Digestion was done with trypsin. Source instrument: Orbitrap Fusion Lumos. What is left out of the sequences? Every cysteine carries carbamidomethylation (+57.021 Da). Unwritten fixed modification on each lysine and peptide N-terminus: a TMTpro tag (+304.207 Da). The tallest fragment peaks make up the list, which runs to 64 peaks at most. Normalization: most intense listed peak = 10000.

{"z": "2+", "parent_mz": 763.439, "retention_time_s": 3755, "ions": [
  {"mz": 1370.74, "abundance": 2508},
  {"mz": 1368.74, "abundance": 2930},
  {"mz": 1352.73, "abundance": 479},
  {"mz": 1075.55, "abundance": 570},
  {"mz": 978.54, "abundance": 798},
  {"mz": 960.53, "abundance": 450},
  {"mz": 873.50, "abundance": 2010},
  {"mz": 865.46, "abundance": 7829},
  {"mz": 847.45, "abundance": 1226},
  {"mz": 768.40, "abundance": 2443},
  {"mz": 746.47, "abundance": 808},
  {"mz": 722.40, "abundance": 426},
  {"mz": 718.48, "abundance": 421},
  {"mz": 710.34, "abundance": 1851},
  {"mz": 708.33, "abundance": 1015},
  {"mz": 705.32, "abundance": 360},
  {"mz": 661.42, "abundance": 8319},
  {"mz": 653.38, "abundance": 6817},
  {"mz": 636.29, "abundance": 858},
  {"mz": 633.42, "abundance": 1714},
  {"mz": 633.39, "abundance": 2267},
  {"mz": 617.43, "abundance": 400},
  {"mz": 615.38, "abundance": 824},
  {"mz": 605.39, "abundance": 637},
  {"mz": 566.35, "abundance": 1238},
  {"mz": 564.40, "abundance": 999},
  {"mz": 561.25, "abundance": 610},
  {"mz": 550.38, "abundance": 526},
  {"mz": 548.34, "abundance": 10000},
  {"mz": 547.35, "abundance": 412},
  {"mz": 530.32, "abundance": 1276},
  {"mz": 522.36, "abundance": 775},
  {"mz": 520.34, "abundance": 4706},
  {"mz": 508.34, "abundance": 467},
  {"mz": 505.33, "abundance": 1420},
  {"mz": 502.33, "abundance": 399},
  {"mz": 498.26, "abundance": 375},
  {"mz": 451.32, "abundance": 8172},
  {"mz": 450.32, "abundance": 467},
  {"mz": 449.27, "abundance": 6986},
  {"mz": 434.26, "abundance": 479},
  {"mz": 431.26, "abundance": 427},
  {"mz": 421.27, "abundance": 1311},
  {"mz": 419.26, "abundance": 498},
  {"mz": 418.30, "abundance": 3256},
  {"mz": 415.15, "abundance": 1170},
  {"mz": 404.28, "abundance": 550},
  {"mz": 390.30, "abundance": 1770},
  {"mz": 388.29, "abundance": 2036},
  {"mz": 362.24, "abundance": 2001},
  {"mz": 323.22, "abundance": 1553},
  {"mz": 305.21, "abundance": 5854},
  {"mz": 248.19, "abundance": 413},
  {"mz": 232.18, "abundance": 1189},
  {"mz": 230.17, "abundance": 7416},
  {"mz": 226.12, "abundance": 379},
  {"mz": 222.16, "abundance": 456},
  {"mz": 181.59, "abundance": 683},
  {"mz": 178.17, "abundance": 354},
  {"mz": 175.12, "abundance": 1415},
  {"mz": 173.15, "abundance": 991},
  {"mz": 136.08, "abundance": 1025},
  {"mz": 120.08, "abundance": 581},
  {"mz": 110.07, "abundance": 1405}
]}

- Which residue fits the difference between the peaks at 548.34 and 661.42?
  The gap equals 113.08 and corresponds to leucine or isoleucine (L/I), which has a residue mass of 113.08.

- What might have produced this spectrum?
    GSVLPN[Deamidated]SDK - 99%

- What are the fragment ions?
  451.32 y1 +K, 566.35 y2 +D, 653.38 y3 +S, 768.40 y4 +N[Deamidated], 865.46 y5 +P, 978.54 y6 +L, 362.24 b1 +G, 449.27 b2 +S, 548.34 b3 +V, 661.42 b4 +L, 873.50 b6 +PN[Deamidated], 960.53 b7 +S, 1075.55 b8 +D, 847.45 y5-H2O, 431.26 b2-H2O, 530.32 b3-H2O, 421.27 a2, 520.34 a3, 633.42 a4, 415.15 int PN[Deamidated]SD, 305.21 whole tag

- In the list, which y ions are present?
  y1, y2, y3, y4, y5 and y6.

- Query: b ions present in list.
  b1, b2, b3, b4, b6, b7 and b8.